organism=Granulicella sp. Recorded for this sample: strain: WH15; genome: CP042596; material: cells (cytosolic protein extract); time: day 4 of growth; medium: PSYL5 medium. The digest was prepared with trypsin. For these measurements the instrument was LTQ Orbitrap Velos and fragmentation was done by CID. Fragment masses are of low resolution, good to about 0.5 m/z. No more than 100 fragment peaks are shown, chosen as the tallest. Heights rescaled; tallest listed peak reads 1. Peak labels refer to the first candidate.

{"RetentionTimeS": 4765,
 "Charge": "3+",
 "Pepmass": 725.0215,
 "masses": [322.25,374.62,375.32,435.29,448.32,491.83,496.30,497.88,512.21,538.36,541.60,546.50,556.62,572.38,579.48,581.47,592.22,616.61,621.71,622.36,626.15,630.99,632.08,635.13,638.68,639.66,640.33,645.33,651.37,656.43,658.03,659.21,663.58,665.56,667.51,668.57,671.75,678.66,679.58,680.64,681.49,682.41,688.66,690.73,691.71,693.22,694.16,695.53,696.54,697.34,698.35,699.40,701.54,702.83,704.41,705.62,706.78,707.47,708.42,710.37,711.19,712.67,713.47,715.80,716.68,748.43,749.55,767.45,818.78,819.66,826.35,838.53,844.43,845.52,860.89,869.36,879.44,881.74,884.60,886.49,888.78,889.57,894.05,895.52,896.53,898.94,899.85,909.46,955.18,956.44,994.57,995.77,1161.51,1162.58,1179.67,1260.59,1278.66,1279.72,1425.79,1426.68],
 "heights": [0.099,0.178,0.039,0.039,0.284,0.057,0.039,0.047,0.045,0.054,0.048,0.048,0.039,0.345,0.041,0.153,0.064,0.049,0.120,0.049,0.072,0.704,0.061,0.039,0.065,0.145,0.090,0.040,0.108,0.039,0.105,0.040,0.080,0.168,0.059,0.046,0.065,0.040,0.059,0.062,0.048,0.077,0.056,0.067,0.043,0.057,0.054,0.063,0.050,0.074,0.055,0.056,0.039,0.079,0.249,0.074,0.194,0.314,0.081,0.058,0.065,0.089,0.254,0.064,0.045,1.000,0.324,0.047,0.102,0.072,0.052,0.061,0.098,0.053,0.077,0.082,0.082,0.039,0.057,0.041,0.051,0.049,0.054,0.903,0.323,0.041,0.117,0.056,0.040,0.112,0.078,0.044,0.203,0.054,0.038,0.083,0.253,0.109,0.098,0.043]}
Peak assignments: y2 +FR 322.25; y4 +TD 538.36; y5 +I 651.37; y6 +P 748.43; y7 +F 895.52; y7++ 448.32; y8 +V 994.57; y11++ +FTS 665.56; y15++ 879.44; b8 844.43; b9++ +F 496.30; b11 +TS 1179.67; b12 +V 1278.66; b12++ 639.66; b13 +F 1425.79; b13++ 713.47; b15++ +PI 818.78; b16++ +T 869.36; b5-H2O 512.21; b8-H2O 826.35; b11-H2O 1161.51; b11-H2O++ 581.47; b12-H2O 1260.59; b12-H2O++ 630.99; b13-H2O++ 704.41; y6 iso1 749.55; b8 iso1 845.52; y7 iso1 896.53; b11-H2O iso1 1162.58; b12 iso1 1279.72; b13 iso1 1426.68
ID: EDN(deam)GLQSVFTSVFPITDFR
Probability correct: 0.80
Next best: EDNGLQ(deam)SVFTSVFPITDFR [0.05]
Positional isomers that this scan does not fully resolve.
Measured neutral mass: 2172.043 Da